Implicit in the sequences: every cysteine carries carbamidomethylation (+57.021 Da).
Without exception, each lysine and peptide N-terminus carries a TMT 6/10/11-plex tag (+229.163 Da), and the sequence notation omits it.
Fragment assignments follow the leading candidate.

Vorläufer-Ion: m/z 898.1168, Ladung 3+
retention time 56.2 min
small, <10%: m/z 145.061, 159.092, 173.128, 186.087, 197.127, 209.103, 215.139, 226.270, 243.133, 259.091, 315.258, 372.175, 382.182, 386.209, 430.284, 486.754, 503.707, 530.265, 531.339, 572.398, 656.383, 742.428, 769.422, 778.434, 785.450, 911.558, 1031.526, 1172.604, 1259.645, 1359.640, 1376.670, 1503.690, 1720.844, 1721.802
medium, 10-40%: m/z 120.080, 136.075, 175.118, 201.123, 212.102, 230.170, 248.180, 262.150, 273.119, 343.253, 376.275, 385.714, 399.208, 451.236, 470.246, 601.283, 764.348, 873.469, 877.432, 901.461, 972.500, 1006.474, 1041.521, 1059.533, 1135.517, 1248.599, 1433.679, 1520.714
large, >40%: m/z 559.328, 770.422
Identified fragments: 175.118 [y1], 262.150 [y2], 399.208 [y3], 470.246 [y4], 601.283 [y5], 764.348 [y6], 877.432 [y7], 1006.474 [y8], 1135.517 [y9], 1248.599 [y10], 1376.670 [y11], 1433.679 [y12], 1520.714 [y13], 343.253 [b1], 430.284 [b2], 559.328 [b3], 656.383 [b4], 770.422 [b5], 901.461 [b6], 972.500 [b7], 1059.533 [b8], 1172.604 [b9], 1259.645 [b10], 382.182 [y3-NH3], 1359.640 [y11-NH3], 1503.690 [y13-NH3], 1041.521 [b8-H2O], 315.258 [a1], 742.428 [a5], 873.469 [a6], 145.061 [internal-SG], 173.128 [internal-SI-CO], 186.087 [internal-GQ], 201.123 [internal-SI], 209.103 [internal-AH], 212.102 [internal-PN], 215.139 [internal-LE-CO], 243.133 [internal-LE], 259.091 [internal-EE], 273.119 [internal-SGQ], 372.175 [internal-LEE], 136.075 [imm(Y)], 230.170 [intact tag]
What it could be:
- LSEPNMASISGQLEELYMAHSR - 99%
Elemental formula: C112[13C]4H187N30[15N]O38S2 | Monoisotopic mass: 2691.3199 Da | Error: +3.2 ppm | Organism: Homo sapiens | Observed mass: 2691.329 Da | Order taken from the database: none

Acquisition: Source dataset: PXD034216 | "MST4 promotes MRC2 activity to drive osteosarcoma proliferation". The origin of the sample is Homo sapiens. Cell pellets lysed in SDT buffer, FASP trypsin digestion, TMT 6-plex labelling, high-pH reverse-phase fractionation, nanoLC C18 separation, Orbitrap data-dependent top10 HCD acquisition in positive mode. Conditions of this sample: strain: SaOS-2; material: osteosarcoma cells; tmt mix: MST4 overexpression and empty vector control, three replicates each. Protease used: trypsin. MS2 spectra: HCD, acquired on Orbitrap Fusion.